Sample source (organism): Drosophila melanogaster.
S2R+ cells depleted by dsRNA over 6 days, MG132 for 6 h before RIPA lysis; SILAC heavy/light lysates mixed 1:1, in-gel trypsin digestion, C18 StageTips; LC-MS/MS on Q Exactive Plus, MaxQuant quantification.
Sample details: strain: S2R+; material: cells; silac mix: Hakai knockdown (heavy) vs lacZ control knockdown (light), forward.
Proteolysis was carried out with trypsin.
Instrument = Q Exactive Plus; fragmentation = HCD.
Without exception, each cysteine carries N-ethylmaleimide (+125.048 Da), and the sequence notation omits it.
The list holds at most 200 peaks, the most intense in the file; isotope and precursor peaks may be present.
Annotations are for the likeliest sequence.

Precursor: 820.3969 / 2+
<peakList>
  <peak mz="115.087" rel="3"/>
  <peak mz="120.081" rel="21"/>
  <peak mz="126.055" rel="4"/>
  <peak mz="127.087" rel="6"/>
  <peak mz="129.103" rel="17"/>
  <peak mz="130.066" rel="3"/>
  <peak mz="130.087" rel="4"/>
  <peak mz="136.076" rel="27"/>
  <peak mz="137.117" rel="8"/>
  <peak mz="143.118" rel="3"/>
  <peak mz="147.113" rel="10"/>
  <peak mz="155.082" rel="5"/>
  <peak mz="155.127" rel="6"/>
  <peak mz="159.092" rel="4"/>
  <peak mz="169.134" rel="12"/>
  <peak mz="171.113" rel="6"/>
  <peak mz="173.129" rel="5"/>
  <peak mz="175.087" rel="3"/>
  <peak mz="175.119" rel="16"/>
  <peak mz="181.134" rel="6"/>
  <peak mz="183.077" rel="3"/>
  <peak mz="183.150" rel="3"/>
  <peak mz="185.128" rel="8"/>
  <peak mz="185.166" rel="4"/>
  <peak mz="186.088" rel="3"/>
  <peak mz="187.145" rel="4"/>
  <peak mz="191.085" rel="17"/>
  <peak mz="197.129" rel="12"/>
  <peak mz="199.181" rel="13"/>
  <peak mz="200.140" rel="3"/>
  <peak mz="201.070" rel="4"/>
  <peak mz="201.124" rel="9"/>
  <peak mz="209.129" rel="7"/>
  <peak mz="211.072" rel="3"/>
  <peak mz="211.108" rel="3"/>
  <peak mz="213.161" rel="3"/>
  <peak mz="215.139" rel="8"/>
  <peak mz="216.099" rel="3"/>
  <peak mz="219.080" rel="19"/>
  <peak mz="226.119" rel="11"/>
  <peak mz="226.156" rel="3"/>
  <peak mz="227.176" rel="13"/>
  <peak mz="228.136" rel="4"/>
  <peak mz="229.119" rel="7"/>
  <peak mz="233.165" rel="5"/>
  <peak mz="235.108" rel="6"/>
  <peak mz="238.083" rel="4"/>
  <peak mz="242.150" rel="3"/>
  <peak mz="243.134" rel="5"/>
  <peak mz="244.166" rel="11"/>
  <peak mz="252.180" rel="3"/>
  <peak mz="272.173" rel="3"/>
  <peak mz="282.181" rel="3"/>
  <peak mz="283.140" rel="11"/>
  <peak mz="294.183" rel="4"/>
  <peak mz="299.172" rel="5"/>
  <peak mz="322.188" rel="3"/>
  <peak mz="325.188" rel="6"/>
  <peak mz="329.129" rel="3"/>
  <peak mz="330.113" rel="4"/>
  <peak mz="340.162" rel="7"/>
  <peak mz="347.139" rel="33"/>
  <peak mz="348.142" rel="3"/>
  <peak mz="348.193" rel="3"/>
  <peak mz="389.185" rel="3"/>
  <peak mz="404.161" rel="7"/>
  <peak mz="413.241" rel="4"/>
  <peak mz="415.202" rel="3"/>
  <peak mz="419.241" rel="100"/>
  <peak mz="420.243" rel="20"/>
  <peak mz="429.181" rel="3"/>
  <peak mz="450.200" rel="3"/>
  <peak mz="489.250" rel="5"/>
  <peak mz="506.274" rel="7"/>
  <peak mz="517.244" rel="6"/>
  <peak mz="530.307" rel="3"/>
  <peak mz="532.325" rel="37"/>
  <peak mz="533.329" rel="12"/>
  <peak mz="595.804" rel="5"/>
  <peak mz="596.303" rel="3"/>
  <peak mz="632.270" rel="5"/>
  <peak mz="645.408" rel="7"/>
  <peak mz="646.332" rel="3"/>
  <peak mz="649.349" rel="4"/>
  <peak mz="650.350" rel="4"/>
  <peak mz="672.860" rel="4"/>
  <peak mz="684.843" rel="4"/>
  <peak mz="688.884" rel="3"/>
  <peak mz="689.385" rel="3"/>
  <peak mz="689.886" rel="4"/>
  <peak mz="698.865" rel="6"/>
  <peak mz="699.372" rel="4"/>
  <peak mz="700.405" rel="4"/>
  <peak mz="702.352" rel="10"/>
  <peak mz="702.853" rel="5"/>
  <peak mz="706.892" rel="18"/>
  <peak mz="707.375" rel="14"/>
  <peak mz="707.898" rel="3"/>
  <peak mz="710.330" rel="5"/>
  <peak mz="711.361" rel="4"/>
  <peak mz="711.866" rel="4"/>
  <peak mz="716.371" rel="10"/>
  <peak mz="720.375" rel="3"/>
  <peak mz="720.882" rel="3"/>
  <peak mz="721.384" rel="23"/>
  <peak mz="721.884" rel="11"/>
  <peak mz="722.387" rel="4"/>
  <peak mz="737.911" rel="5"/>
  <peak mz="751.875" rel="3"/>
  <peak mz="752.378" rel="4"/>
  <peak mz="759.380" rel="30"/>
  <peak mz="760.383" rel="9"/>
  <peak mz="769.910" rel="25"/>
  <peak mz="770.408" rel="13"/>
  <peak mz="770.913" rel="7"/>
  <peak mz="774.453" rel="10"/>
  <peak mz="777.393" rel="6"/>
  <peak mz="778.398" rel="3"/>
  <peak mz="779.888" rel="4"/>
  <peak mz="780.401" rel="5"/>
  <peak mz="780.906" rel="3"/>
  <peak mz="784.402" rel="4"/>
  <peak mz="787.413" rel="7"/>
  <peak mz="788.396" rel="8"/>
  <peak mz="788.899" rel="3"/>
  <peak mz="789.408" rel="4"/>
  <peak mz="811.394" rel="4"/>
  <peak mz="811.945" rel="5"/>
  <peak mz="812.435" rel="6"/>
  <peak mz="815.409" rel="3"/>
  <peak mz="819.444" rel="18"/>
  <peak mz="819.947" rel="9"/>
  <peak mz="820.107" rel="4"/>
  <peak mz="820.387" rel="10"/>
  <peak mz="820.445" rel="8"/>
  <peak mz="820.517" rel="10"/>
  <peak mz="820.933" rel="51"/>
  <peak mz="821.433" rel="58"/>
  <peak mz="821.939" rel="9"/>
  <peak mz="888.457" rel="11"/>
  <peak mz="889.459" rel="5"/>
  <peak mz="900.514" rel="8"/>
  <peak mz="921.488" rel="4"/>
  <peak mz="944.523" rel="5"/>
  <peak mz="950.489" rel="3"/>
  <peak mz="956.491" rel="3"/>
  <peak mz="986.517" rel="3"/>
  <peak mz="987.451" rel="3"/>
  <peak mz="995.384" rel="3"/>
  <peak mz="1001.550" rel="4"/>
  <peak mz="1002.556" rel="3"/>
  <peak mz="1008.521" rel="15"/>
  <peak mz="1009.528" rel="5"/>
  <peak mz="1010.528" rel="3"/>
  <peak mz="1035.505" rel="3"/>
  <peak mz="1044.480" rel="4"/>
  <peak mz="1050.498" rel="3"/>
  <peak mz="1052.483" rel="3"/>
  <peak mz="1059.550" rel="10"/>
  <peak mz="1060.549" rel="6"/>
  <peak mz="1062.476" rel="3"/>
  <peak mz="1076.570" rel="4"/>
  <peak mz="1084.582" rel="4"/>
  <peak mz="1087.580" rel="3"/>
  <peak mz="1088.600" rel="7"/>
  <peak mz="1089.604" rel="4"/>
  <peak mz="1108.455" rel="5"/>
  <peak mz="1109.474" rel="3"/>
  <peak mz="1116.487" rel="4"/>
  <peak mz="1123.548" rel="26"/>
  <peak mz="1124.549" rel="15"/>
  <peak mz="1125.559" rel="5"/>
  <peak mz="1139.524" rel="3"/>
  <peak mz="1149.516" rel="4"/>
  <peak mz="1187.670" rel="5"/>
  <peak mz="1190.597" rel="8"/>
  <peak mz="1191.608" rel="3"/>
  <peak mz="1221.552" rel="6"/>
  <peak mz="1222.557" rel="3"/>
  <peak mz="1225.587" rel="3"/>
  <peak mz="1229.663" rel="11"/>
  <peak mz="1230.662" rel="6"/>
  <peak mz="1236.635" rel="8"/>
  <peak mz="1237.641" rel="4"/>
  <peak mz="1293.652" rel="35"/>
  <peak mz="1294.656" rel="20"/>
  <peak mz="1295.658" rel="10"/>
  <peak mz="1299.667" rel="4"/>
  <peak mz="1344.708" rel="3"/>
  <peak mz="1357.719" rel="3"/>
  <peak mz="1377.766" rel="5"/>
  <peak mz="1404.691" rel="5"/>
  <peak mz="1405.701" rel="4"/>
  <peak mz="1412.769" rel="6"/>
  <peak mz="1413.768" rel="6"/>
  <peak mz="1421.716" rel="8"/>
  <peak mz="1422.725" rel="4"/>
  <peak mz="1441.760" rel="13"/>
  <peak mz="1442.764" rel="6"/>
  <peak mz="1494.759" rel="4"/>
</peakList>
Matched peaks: 175.119 is y1 +R, 322.188 is y2 +F, 419.241 is y3 +P, 532.325 is y4 +L, 645.408 is y5 +I, 774.453 is y6 +E, 921.488 is y7 +M[Oxidation], 1008.521 is y8 +S, 1123.548 is y9 +D, 1236.635 is y10 +L, 1293.652 is y11 +G, 1421.716 is y12 +Q, 711.361 is y12^2, 219.080 is b2 +M[Oxidation]A, 347.139 is b3 +Q, 404.161 is b4 +G, 517.244 is b5 +L, 632.270 is b6 +D, 995.384 is b9 +SM[Oxidation]E, 1221.552 is b11 +IL, 944.523 is y8-CH4SO, 1059.550 is y9-CH4SO, 1357.719 is y12-CH4SO, 1404.691 is y12-NH3, 702.352 is y12-H2O^2, 155.082 is b2-CH4SO, 201.070 is b2-H2O, 283.140 is b3-CH4SO, 329.129 is b3-H2O, 330.113 is b3-NH3, 340.162 is b4-CH4SO, 191.085 is a2, 489.250 is a5, 788.396 is prec-CH4SO^2, 811.394 is prec-H2O^2, 143.118 is int. GL-CO, 171.113 is int. GL, 186.088 is int. QG, 199.181 is int. IL-CO, 201.124 is int. LD-CO, 215.139 is int. EI-CO, 227.176 is int. IL, 229.119 is int. LD, 243.134 is int. EI, 299.172 is int. QGL, 120.081 is F immonium, 348.142 is b3 isotope, 420.243 is y3 isotope, 533.329 is y4 isotope, 702.853 is y12-H2O^2 isotope, 711.866 is y12^2 isotope, 788.899 is prec-CH4SO^2 isotope, 789.408 is prec-CH4SO^2 2nd isotope, 1009.528 is y8 isotope, 1010.528 is y8 2nd isotope, 1060.549 is y9-CH4SO isotope, 1124.549 is y9 isotope, 1125.559 is y9 2nd isotope, 1222.557 is b11 isotope, 1237.641 is y10 isotope, 1294.656 is y11 isotope, 1295.658 is y11 2nd isotope, 1405.701 is y12-NH3 isotope, 1422.725 is y12 isotope
Putative IDs:
  M[Oxidation]AQGLDSM[Oxidation]EILPFR [very strong, 99%]
Theoretical neutral mass: 1638.7746 Da
Mass error: +2.9 ppm
Explained intensity: 43%
Measured neutral mass: 1638.779 Da